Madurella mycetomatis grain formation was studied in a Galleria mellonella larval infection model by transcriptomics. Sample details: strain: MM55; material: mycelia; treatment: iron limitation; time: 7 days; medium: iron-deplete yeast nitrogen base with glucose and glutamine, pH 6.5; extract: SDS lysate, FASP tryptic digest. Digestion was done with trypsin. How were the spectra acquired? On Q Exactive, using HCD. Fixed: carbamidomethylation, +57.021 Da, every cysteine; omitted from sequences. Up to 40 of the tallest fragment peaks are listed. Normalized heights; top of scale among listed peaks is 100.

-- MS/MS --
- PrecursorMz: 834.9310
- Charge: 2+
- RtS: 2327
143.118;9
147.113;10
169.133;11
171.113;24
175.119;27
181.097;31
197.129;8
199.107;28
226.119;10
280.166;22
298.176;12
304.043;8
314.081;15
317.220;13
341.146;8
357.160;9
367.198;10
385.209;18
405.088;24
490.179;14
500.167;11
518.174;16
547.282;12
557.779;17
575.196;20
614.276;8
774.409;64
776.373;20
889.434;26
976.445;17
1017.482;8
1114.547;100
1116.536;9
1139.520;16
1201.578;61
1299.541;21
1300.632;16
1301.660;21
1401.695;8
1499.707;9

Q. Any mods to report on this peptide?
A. No reportable modification.

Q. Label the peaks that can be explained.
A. [(175.12, "y1"), (547.28, "y5"), (774.41, "y8"), (889.43, "y9"), (1114.55, "y11"), (557.78, "y11 2+"), (1201.58, "y12"), (1401.70, "y14"), (171.11, "b2"), (143.12, "a2"), (169.13, "VP-CO internal"), (181.10, "PT-H2O internal"), (197.13, "VP internal"), (199.11, "PT internal"), (226.12, "PQ internal"), (280.17, "VPT-H2O internal"), (298.18, "VPT internal"), (341.15, "PQD internal"), (385.21, "PTVS internal")]

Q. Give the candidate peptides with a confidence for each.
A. AVPTVSPQDGGLASVDR
Estimated confidence: 99%
Competing matches: none in contention

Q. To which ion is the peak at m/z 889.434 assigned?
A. m/z 889.434 represents y9, namely the last 9 residues (DGGLASVDR), charge 1+.

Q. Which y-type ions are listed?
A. y1, y5, y8, y9, y11, y12 and y14.

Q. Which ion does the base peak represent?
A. m/z 1114.547 is labelled y11, which refers to the last 11 residues (PQDGGLASVDR), charge 1+.